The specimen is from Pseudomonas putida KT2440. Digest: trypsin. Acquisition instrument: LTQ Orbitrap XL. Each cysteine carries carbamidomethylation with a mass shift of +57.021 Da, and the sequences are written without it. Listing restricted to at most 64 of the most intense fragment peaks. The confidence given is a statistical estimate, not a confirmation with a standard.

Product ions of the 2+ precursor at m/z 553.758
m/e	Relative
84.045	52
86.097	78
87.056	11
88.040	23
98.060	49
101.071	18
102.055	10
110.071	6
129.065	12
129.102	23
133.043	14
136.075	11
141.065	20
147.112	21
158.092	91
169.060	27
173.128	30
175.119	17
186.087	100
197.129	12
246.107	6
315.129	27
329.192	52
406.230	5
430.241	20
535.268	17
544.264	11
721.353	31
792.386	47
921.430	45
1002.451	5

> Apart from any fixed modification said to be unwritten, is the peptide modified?
The answer is no.

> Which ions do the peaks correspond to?
147.112 (y1); 406.230 (y4); 535.268 (y5); 721.353 (y6); 792.386 (y7); 921.430 (y8); 186.087 (b2); 315.129 (b3); 129.102 (y1-H2O); 169.060 (b2-NH3); 87.056 (a1); 158.092 (a2); 84.045 (immonium E-H2O); 102.055 (immonium E)

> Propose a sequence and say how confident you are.
NAEAWEATSK
Confidence in the match: confident, 99%
Other contenders: none found

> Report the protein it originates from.
ABC transporter, periplasmic binding protein (PP_1726, Q88M48), residues 330 to 339.

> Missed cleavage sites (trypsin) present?
No.